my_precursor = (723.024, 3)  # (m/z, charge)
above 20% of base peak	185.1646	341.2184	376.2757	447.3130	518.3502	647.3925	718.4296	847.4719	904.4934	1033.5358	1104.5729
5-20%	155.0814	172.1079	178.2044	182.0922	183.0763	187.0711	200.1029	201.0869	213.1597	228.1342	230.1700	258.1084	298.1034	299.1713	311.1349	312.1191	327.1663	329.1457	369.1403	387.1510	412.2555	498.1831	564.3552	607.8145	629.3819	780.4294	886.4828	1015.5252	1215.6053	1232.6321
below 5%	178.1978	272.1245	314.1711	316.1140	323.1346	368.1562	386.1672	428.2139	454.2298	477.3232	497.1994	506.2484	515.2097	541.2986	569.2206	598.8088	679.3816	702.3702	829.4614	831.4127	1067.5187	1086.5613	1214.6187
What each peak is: 376.2757: y1, 477.3232: y2, 564.3552: y3, 679.3816: y4, 780.4294: y5, 506.2484: b2, 702.3702: b4, 831.4127: b5, 1067.5187: b8-CH4SO, 230.1700: intact tag
Candidate peptides: {"[+229.1629]-EM[+15.9949]PVEGQDQQTDSTK[+229.1629]": "90%"}
Elemental formula: C83[13C]8H149N21[15N]2O35S; Theoretical neutral mass: 2166.0516 Da; Matched intensity: 11%; Bonds covered: 8 of 14; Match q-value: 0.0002; From protein: RAS protein activator like 2 (Rasal2, E9PW37); Species: Mus musculus; Measured neutral mass: 2166.050 Da; Order taken from the database: E1-M2, P3-V4, G6-Q10

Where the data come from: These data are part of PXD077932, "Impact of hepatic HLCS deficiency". The sample is from Mus musculus. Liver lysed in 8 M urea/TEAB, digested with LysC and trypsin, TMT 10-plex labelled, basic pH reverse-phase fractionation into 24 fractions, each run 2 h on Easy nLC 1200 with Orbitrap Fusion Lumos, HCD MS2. Experimental condition: run type: fraction series; material: liver; genotype: Hlcs floxed; time: 24 h fasted; tmt mix: eGFP-injected control and iCre-injected Hlcs liver knockout; fraction: 2. Digestion of the proteins employed trypsin. The spectra come from Orbitrap Fusion Lumos, and fragmentation was by HCD.